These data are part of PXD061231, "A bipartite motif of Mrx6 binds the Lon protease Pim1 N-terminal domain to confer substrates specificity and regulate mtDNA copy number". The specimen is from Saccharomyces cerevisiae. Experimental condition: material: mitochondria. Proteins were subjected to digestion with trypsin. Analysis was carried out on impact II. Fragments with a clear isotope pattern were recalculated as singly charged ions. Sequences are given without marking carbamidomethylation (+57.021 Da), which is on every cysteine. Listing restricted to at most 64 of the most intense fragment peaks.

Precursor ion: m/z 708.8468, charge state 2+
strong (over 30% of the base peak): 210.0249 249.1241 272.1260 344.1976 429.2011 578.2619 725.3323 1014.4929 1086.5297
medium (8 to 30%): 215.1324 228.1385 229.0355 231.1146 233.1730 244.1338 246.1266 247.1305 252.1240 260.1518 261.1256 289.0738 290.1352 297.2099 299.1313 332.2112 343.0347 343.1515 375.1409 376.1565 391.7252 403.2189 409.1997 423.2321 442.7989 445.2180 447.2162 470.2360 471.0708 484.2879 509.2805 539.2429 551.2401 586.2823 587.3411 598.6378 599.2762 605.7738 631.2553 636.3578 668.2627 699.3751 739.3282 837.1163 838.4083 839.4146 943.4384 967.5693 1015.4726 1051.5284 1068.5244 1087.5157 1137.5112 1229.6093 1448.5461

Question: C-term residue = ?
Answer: K, lysine.

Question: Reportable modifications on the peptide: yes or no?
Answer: Modifications to report: none.

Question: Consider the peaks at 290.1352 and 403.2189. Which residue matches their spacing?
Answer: The gap comes to 113.0837. The residue that fits is leucine or isoleucine (L/I), residue mass 113.0841.

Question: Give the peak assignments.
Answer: 272.1260: b3-H2O, 290.1352: b3, 403.2189: b4, 423.2321: y3, 586.2823: y4, 699.3751: y5, 943.4384: y7, 1014.4929: y8

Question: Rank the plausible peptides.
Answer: STTLADEIYFEK
Posterior probability: 0.99

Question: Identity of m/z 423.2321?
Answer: Ion y3 is the peak at m/z 423.2321: the last 3 residues (FEK), charge 1+.

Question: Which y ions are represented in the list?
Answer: y3, y4, y5, y7 and y8.

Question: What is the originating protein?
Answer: DNA-directed RNA polymerase, mitochondrial (RPO41, P13433), residues 1262 to 1273.